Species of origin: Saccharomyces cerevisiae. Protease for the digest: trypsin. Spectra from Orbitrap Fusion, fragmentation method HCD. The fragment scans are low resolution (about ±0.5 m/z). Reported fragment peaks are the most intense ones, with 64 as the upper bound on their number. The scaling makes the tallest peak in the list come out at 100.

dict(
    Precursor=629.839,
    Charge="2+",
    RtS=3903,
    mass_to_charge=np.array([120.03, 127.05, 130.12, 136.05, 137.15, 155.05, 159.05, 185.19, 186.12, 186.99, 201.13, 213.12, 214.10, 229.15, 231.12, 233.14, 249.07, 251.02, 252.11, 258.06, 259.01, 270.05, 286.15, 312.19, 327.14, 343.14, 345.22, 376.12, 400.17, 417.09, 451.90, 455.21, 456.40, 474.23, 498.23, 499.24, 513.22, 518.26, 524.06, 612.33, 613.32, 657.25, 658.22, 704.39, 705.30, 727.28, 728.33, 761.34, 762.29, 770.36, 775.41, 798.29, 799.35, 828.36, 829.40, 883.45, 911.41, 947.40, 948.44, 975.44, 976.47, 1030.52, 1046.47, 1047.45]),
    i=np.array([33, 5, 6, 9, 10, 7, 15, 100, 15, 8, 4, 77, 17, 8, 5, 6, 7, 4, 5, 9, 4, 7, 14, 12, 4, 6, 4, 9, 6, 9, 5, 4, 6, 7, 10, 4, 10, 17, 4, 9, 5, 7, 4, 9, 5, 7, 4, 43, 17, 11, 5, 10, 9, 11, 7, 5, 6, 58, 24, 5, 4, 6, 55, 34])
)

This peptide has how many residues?
It has 10 residues.

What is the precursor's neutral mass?
M = (m/z − 1.00728) × 2 = 1257.663 Da.

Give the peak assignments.
y1 +K(+8) at 155.05 | y2 +D at 270.05 | y3 +F at 417.09 | y4 +T at 518.26 | y5 +W at 704.39 | y6 +G at 761.34 | y7 +W at 947.40 | y7++ at 474.23 | y8 +V at 1046.47 | b2 +VI at 213.12 | b3 +V at 312.19 | b4 +W at 498.23 | y1-H2O at 137.15 | y2-H2O at 252.11 | y3-NH3 at 400.17 | a2 at 185.19 | immonium F at 120.03 | immonium W at 159.05 | b4 13C at 499.24 | y5 13C at 705.30 | y6 13C at 762.29 | y7 13C at 948.44 | y8 13C at 1047.45

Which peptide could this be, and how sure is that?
{"VIVWGWTFDK(+8)": "near certain"}

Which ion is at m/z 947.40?
m/z 947.40 is identified as y7, representing the last 7 residues (WGWTFDK), charge 1+.

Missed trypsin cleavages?
The peptide contains none.